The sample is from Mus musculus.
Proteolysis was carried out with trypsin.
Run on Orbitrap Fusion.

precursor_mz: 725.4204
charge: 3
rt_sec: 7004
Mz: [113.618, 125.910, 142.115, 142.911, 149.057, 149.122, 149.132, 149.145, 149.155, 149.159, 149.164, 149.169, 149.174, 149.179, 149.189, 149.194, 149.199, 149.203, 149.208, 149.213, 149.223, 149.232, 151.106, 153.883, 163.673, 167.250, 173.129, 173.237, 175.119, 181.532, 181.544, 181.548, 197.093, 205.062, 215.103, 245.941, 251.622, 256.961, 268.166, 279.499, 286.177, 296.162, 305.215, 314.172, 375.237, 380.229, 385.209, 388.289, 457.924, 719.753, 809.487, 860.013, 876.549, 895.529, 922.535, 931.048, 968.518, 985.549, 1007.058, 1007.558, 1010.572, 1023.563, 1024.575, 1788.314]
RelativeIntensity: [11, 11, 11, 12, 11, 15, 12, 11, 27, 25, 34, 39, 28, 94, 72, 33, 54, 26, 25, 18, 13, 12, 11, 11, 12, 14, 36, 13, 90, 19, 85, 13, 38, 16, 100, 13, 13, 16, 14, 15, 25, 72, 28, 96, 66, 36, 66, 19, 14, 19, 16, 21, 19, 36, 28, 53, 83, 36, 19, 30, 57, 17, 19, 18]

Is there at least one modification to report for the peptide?
Yes, modified as follows: acetylation on the N-terminus and a TMTpro tag on K8.

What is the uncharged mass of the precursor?
2173.239 Da, the result of (m/z minus 1.00728) times 3.

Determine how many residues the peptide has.
A total of 17 residues.

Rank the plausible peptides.
(+42.01)-ATVAATTK(+304.21)VPEIRDVTR
Estimated confidence: 0.99

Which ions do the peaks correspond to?
175.119 (y1); 375.237 (y3); 380.229 (y6++); 985.549 (y8); 809.487 (y11++); 860.013 (y12++); 895.529 (y13++); 931.048 (y14++); 215.103 (b2); 314.172 (b3); 385.209 (b4); 968.518 (y8-NH3); 922.535 (y14-NH3++); 197.093 (b2-H2O); 296.162 (b3-H2O); 286.177 (a3); 719.753 (precursor-NH3+++); 305.215 (cleaved tag)